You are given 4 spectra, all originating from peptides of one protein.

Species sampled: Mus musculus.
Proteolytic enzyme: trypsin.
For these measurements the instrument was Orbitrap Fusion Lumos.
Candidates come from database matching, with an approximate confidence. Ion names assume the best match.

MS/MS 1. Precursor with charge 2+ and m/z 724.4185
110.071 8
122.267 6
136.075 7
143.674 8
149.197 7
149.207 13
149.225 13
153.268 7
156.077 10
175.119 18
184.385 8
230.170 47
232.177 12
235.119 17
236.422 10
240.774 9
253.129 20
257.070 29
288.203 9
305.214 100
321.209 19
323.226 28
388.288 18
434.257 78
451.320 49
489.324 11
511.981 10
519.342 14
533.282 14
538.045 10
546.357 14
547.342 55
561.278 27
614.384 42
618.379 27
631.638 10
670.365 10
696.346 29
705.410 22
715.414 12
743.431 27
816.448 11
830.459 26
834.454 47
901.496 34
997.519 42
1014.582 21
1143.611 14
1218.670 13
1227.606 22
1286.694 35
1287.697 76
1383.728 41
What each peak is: 451.320 is y1, 614.384 is y2, 743.431 is y3, 830.459 is y4, 901.496 is y5, 1014.582 is y6, 434.257 is b1, 547.342 is b2, 618.379 is b3, 705.410 is b4, 834.454 is b5, 997.519 is b6, 816.448 is b5-H2O, 519.342 is a2, 715.414 is parent-H2O^2+, 136.075 is Imm-Y, 305.214 is tag ion
Peptide: [TMTpro]-EIASEYK[TMTpro] [99%]

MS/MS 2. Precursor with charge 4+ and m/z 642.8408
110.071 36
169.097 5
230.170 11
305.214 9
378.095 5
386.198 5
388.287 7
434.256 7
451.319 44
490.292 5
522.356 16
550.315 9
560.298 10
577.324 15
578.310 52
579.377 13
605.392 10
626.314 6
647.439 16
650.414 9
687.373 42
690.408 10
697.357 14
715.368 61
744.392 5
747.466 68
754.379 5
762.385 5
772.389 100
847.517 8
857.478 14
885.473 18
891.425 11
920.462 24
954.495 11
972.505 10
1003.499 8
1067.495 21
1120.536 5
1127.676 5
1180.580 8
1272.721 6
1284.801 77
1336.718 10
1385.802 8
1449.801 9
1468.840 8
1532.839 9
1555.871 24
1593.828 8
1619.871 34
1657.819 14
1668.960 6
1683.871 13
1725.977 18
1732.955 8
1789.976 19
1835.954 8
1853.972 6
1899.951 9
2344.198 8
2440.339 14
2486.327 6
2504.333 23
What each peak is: 451.319 is y1, 522.356 is y2, 1336.718 is y9, 1449.801 is y10, 1683.871 is y12, 1853.972 is y14, 434.256 is b1, 578.310 is b3, 715.368 is b4, 772.389 is b5, 885.473 is b6, 972.505 is b7, 1657.819 is b13, 1899.951 is b15, 605.392 is y3-CH4SO, 847.517 is y5-CH4SO, 1272.721 is y9-CH4SO, 1385.802 is y10-CH4SO, 1532.839 is y11-CH4SO, 1619.871 is y12-CH4SO, 1732.955 is y13-CH4SO, 1789.976 is y14-CH4SO, 1835.954 is y14-H2O, 560.298 is b3-H2O, 697.357 is b4-H2O, 754.379 is b5-H2O, 954.495 is b7-H2O, 1593.828 is b13-CH4SO, 550.315 is a3, 687.373 is a4, 744.392 is a5, 857.478 is a6, 110.071 is Imm-H, 305.214 is tag ion
Peptide: [TMTpro]-EGSHGLSM[Oxidation]LGRPDIEM[Oxidation]AK[TMTpro] [99%]

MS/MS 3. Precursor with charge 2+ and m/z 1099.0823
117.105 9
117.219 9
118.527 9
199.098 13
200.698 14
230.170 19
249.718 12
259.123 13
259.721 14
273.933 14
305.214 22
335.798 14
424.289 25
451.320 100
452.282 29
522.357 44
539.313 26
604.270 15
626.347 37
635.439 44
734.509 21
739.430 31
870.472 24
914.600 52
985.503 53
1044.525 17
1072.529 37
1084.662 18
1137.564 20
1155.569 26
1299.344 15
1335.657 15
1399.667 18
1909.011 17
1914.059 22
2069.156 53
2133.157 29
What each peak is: 451.320 is y1, 522.357 is y2, 635.439 is y3, 734.509 is y4, 452.282 is b1, 539.313 is b2, 626.347 is b3, 739.430 is b4, 870.472 is b5, 985.503 is b6, 1072.529 is b7, 914.600 is y6-CH4SO, 1155.569 is b8-CH4SO, 424.289 is a1, 305.214 is tag ion
Peptide: [TMTpro]-FSSLMDSM[Oxidation]PM[Oxidation]VLAK[TMTpro] [99%]

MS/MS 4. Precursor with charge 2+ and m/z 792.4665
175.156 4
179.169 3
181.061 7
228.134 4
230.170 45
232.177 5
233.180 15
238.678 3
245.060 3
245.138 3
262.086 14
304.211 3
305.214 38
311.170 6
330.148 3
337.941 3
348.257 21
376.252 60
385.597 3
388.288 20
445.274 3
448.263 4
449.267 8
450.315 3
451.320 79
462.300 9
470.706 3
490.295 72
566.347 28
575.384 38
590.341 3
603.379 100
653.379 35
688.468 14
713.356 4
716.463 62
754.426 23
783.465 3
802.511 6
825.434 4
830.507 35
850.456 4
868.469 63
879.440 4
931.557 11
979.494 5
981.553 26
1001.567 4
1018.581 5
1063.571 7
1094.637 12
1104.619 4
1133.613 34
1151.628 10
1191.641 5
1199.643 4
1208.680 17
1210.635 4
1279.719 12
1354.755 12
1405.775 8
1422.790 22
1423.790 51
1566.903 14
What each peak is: 451.320 is y1, 566.347 is y2, 653.379 is y3, 754.426 is y4, 868.469 is y5, 981.553 is y6, 1094.637 is y7, 1208.680 is y8, 376.252 is b1, 490.295 is b2, 603.379 is b3, 716.463 is b4, 830.507 is b5, 931.557 is b6, 1018.581 is b7, 1133.613 is b8, 850.456 is y5-H2O, 1001.567 is b7-NH3, 348.257 is a1, 462.300 is a2, 575.384 is a3, 688.468 is a4, 802.511 is a5, 783.465 is parent-H2O^2+, 228.134 is int(NL), 305.214 is tag ion
Peptide: [TMTpro]-ANLINTSDK[TMTpro] [99%]

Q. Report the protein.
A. Nebulin (Neb, A0A571BF58).